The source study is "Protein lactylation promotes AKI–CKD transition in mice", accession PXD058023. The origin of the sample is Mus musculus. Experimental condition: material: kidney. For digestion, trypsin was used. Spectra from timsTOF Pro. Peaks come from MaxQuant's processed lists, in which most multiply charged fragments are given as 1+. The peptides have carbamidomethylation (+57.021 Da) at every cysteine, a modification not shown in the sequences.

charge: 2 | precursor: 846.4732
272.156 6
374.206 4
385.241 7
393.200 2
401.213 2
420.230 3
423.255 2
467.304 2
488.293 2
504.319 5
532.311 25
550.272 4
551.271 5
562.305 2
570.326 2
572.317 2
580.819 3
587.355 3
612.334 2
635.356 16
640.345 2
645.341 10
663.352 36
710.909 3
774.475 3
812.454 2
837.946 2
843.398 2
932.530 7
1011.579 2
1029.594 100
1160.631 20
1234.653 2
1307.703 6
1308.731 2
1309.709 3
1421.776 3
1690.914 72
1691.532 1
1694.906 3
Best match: TGIIFMPGTTQLK[hydroxyisobutyryl]AK
Confidence in the match: 35%
Labelled peaks:
| m/z | ion |
|---|---|
| 272.156 | b3+ |
| 385.241 | b4+ |
| 504.319 | a5+ |
| 532.311 | b5+ |
| 572.317 | y10-NH3++ |
| 580.819 | y10++ |
| 635.356 | a6+ |
| 645.341 | b6-H2O+ |
| 663.352 | b6+ |
| 710.909 | y12++ |
| 774.475 | y6+ |
| 837.946 | parent-NH3++ |
| 932.530 | y8+ |
| 1011.579 | y9-H2O+ |
| 1029.594 | y9+ |
| 1160.631 | y10+ |
| 1307.703 | y11+ |